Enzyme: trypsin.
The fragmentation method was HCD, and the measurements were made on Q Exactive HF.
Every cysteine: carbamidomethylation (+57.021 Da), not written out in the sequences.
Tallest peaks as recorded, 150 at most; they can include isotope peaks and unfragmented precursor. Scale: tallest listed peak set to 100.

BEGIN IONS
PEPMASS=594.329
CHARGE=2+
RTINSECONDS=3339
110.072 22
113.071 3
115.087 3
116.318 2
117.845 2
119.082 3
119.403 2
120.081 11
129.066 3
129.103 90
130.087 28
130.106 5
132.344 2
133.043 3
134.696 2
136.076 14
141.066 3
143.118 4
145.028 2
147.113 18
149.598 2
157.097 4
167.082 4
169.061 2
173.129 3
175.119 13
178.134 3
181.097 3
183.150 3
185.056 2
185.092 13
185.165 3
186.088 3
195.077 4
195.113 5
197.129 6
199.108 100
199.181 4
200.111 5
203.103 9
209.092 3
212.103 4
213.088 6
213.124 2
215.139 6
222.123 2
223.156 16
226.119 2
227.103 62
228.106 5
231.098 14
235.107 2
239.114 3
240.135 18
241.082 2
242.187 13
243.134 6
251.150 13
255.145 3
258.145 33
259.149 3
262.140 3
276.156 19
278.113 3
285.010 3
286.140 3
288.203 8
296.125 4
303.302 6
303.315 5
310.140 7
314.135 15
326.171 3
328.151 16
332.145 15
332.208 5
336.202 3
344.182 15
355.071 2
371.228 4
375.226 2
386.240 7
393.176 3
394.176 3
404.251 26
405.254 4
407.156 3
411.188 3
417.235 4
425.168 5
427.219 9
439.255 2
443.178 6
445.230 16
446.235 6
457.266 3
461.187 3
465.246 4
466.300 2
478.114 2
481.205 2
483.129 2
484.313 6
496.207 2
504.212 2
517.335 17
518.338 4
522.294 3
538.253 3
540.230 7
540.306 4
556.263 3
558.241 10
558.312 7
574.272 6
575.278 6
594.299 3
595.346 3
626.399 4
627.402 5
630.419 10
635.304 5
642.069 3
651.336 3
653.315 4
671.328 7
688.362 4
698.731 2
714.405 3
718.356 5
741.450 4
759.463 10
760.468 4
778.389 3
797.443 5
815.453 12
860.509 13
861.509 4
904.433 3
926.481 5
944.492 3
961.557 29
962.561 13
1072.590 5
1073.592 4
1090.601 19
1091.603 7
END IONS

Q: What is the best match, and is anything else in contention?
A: PETTELLKEK [99%]

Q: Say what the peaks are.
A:
a2: 199.108
y1-18: 129.103
b2: 227.103
y2-18: 258.145
y8: 961.557
y1-17: 130.087
y3: 404.251
y2: 276.156
y9: 1090.601
y1: 147.113
y4: 517.335
int. TTEL: 445.230
b3: 328.151
int. ETT: 332.145
int. ETT-18: 314.135
int. TEL: 344.182
int. ET: 231.098
int. LK: 242.187
int. TT-18: 185.092
y8 iso1: 962.561
y7: 860.509
y5: 630.419
y6: 759.463
b5: 558.241
int. TT: 203.103
y3-18: 386.240
b5-18: 540.230
b6: 671.328
y9 iso1: 1091.603
b3-18: 310.140
int. EL: 243.134
int. EL-28: 215.139
int. ELLK: 484.313
int. TTEL iso1: 446.235
int. ET-18: 213.088
y9-18: 1072.590
a2 iso1: 200.111
y1-18 iso1: 130.106
b2 iso1: 228.106
b6-18: 653.315
y6 iso1: 760.468
y9-18 iso1: 1073.592
y7 iso1: 861.509
y4 iso1: 518.338
y3 iso1: 405.254
y6-18: 741.450
y6-18(2+): 371.228
int. ETTE: 461.187
b4-18: 411.188
int. TEL-18: 326.171
b2-18: 209.092
int. TELL: 457.266
y2-18 iso1: 259.149

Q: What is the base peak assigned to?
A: What appears at m/z 199.108 is a2, namely the first 2 residues (PE), charge 1+, minus CO.